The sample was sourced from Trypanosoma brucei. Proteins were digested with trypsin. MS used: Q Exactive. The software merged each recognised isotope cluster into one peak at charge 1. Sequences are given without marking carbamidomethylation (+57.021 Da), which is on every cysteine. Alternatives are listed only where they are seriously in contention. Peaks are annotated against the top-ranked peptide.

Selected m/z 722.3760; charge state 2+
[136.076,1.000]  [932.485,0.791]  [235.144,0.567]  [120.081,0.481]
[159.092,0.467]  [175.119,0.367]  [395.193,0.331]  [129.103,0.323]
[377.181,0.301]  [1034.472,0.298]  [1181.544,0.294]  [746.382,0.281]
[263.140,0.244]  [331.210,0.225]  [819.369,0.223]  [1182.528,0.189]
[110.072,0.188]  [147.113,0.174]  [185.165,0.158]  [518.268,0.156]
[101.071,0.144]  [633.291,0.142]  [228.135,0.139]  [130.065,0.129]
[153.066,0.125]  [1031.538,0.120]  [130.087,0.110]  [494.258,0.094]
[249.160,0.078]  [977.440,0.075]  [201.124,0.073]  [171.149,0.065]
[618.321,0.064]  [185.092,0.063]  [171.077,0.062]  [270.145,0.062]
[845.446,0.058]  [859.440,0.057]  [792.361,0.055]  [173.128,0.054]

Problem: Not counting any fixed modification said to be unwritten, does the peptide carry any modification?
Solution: Yes, the peptide bears cyclisation to pyroglutamate on the N-terminus.

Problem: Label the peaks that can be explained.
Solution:
m/z 175.119: y1 +R
m/z 331.210: y3 +GV
m/z 618.321: y6 +TAD
m/z 746.382: y7 +Q
m/z 845.446: y8 +V
m/z 932.485: y9 +S
m/z 1031.538: y10 +V
m/z 395.193: b4-18
m/z 494.258: b5-18
m/z 101.071: immonium Q

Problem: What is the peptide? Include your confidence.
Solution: (-17.03)-QLSTVSVQTADGVR (prob. 99%)

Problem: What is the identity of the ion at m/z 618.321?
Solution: The peak at m/z 618.321 is y6: the last 6 residues (TADGVR), charge 1+.

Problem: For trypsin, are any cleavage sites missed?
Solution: No missed cleavages.

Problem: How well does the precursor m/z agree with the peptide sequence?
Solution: The expected m/z is 722.3755, making the error +0.6 ppm.

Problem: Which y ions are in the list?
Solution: y1, y3, y6, y7, y8, y9 and y10.